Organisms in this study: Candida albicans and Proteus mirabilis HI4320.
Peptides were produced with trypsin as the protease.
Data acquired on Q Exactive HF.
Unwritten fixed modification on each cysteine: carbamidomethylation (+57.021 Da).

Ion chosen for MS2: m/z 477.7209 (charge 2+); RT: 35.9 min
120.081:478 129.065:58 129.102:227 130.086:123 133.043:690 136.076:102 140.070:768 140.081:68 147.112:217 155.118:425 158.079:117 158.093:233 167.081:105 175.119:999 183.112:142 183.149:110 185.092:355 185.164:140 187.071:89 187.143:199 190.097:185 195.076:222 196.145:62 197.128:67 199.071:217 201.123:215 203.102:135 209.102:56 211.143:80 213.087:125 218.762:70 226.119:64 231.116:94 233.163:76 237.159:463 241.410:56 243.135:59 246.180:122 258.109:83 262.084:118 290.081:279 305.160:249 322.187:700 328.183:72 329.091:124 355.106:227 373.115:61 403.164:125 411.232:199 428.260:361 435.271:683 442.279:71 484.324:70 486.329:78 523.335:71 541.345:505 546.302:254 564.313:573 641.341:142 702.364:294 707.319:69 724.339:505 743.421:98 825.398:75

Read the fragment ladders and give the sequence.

At charge 2+, a precursor m/z of 477.7209 gives a neutral mass of 953.427 Da.

In the y series, reading runs from the C-terminus and begins at water plus a proton (19.018):
y1 175.119: +156.101 = R
y2 322.187: +147.068 = F
y3 435.271: +113.084 = L/I
y4 564.313: +129.042 = E
y5 724.339: +160.026 = C(+57.02)
y6 825.398: +101.059 = T
Between the last y ion and the whole peptide (MH+): 129.04 = E

Assigned peptide ETCELFR, theoretical mass 953.428 Da. The mass differences alone cannot distinguish L from I.

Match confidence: confident
Identified fragments: Imm-F = 120.081; Imm-C(cam) = 133.043; y1-NH3+ = 158.093; y1+ = 175.119; a2+ = 203.102; b2-H2O+ = 213.087; y2-NH3+ = 305.160; y2+ = 322.187; b3-H2O+ = 373.115; internal CEL = 403.164; y3+ = 435.271; y4-H2O+ = 546.302; y4+ = 564.313; y5-NH3+ = 707.319; y5+ = 724.339; y6+ = 825.398